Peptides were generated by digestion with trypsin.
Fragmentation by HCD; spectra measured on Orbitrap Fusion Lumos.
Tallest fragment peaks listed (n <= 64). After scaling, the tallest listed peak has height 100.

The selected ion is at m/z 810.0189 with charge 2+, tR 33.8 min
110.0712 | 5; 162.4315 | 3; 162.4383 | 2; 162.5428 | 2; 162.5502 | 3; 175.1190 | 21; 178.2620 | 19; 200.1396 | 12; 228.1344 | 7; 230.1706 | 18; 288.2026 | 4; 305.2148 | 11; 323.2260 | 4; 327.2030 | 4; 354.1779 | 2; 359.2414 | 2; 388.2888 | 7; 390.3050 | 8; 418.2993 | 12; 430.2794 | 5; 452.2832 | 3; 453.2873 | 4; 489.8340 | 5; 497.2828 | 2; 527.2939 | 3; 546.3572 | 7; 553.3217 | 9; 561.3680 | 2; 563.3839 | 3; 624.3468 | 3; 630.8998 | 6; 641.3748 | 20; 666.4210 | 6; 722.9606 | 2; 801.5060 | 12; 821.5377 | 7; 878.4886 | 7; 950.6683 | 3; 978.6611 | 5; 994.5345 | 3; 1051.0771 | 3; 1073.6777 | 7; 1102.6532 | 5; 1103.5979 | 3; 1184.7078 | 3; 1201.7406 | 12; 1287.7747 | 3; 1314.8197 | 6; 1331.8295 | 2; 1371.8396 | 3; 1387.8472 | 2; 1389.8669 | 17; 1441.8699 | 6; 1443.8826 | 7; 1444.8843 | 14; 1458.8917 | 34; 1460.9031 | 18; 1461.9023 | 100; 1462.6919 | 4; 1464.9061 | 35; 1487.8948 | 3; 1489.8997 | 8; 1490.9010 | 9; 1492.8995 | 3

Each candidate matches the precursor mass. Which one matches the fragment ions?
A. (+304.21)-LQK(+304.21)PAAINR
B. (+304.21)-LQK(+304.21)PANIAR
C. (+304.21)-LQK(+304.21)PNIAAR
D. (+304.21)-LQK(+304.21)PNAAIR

D

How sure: near certain, 99%
Ions assigned:
y1: 175.12
y2: 288.20
y3: 359.24
y4: 430.28
y6: 641.37
y7: 1073.68
y8: 1201.74
b1: 418.30
b2: 546.36
b3: 978.66
b6++: 630.90
b7: 1331.83
b7++: 666.42
b8++: 722.96
y5-NH3: 527.29
y6-NH3: 624.35
y8-NH3: 1184.71
b7-NH3: 1314.82
a1: 390.31
a3: 950.67
precursor-NH3++: 801.51
int. PNAA: 354.18
intact tag: 305.21